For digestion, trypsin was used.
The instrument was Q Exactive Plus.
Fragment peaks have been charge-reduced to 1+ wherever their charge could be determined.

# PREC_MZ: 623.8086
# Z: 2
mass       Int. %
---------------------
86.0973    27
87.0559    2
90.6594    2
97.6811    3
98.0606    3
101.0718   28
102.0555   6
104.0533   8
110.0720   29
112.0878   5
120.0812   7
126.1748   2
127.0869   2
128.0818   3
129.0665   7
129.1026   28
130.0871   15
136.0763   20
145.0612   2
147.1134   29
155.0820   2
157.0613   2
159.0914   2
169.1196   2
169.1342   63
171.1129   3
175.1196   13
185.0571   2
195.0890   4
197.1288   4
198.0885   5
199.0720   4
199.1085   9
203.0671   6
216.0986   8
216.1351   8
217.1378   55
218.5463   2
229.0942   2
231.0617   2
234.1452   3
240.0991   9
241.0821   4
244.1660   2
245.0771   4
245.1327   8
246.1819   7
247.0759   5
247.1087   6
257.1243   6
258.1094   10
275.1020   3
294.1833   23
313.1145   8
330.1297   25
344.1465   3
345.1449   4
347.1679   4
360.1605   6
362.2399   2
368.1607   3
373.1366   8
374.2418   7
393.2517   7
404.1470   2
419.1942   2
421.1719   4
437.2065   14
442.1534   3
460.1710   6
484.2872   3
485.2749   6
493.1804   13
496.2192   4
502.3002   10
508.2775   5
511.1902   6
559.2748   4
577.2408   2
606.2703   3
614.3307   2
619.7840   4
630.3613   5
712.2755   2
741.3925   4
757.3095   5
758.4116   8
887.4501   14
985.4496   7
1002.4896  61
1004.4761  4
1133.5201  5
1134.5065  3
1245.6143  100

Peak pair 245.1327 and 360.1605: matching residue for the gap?
A gap of 115.0278 fits aspartate (D), residue mass 115.0269.

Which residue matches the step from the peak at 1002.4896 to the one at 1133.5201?
The gap amounts to 131.0305; the matching residue is methionine (M) at residue mass 131.0405.

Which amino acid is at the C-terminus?
It is lysine (K).

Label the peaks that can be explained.
y1 +K	147.1134
y2 +V	246.1819
y3 +Q	374.2418
y4 +Q	502.3002
y5 +Q	630.3613
y6 +Q	758.4116
y8 +DE	1002.4896
y9 +M	1133.5201
b2 +LM	245.1327
b3 +D	360.1605
y1-H2O	129.1026
y1-NH3	130.0871
y4-H2O	484.2872
y4-NH3	485.2749
y6-NH3	741.3925
a2	217.1378
internal DEQ	373.1366
immonium L/I	86.0973
immonium Q	101.0718
immonium E	102.0555
immonium M	104.0533

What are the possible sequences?
LMDEQQQQVK (confident, 99%)